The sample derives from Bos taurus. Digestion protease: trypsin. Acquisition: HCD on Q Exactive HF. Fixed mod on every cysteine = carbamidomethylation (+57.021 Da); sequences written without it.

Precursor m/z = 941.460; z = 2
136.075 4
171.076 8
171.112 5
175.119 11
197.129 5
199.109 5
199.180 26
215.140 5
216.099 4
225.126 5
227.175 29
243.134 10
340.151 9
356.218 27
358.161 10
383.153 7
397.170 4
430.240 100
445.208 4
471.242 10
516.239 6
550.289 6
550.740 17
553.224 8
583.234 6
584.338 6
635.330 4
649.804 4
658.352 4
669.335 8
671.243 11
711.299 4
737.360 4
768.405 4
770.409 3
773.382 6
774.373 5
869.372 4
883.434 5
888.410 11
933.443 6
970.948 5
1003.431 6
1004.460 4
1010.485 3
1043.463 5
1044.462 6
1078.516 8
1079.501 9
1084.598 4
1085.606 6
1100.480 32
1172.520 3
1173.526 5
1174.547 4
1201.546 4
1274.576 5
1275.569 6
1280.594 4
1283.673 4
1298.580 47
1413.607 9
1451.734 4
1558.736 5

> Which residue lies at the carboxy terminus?
R = arginine.

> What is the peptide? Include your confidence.
LLELDPTPN(+0.98)DDLDPGTR (prob. 99%)

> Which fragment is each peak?
int PT-CO 171.112; y1 175.119; int PT 199.109; a2 199.180; int LE-CO 215.140; b2 227.175; int LE 243.134; int ELD-H2O 340.151; b3 356.218; int ELD 358.161; y4 430.240; int LELD 471.242; y10++ 550.740; b5 584.338; y12++ 649.804; y6 658.352; y7 773.382; y8 888.410; y9 1003.431; y10 1100.480; y11 1201.546; y12-H2O 1280.594; y12 1298.580; y13 1413.607

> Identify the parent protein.
Cathelicidin-2 (CATHL2, P19660), residues 57 to 73.

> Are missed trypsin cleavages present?
No missed sites.

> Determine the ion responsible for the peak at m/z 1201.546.
The peak at m/z 1201.546 is assigned to y11, which represents the last 11 residues (TPNDDLDPGTR), charge 1+.